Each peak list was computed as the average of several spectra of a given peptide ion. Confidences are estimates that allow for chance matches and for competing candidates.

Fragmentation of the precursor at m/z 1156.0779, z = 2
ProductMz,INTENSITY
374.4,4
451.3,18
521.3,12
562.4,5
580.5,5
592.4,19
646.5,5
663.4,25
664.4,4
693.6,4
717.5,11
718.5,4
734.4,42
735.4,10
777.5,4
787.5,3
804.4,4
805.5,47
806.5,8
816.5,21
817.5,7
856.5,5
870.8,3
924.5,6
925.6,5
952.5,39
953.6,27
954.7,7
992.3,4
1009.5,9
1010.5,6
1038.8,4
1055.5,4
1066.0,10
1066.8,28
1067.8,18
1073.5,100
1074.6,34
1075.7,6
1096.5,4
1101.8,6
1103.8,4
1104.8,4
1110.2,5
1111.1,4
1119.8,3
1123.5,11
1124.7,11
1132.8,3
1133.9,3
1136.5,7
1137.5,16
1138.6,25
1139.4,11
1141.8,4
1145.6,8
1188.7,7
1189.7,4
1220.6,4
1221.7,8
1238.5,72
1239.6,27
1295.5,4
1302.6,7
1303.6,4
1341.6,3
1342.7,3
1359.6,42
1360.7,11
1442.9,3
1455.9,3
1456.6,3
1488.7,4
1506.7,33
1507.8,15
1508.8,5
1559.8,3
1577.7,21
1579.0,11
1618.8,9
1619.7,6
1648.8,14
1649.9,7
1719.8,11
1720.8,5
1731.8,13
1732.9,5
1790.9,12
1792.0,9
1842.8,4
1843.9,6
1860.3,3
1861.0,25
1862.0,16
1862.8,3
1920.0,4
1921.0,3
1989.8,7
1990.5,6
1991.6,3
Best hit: [+304.2054]-SEAAAAFGNDGC[+57.0215]YLEK[+304.2054], probability 99%
Modifications: an iTRAQ 8-plex tag on the N-terminus, carbamidomethylation on C12 and an iTRAQ 8-plex tag on K16
Formula: C86[13C]14H155N25[15N]2O33S
Calculated mass: 2310.1412 Da
Intensity explained: 72%
Bonds covered: 15 of 15
Protein: Biotin carboxylase, chloroplastic (CAC2, O04983)
Organism: Arabidopsis thaliana
Ion assignments: 451.3 y1 | 521.3 b2 | 562.4 y2-H2O | 580.5 y2 | 592.4 b3 | 663.4 b4 | 664.4 b4 M+1 | 734.4 b5 | 735.4 b5 M+1 | 777.5 a6 | 787.5 b6-H2O | 805.5 b6 | 806.5 b6 M+1 | 856.5 y4 | 924.5 a7 | 952.5 b7 | 953.6 b7 M+1 | 1009.5 b8 | 1010.5 b8 M+1 | 1055.5 y6-H2O | 1073.5 y6 | 1074.6 y6 M+1 | 1123.5 b9 | 1220.6 b10-H2O | 1221.7 b10-NH3 | 1238.5 b10 | 1239.6 b10 M+1 | 1295.5 b11 | 1302.6 y8 | 1303.6 y8 M+1 | 1341.6 y9-H2O | 1342.7 y9-H2O M+1 | 1359.6 y9 | 1360.7 y9 M+1 | 1488.7 y10-H2O | 1506.7 y10 | 1507.8 y10 M+1 | 1559.8 y11-H2O | 1577.7 y11 | 1618.8 b13 | 1619.7 b13 M+1 | 1648.8 y12 | 1649.9 y12 M+1 | 1719.8 y13 | 1720.8 y13 M+1 | 1731.8 b14 | 1732.9 b14 M+1 | 1790.9 y14 | 1792.0 y14 M+1 | 1842.8 b15-H2O | 1843.9 b15-NH3 | 1861.0 b15 | 1862.0 b15 M+1 | 1920.0 y15 | 1921.0 y15 M+1

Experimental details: Sample species: Arabidopsis thaliana. Fragmentation used: CID. Low-resolution MS/MS; allow 0.5 m/z on fragment masses.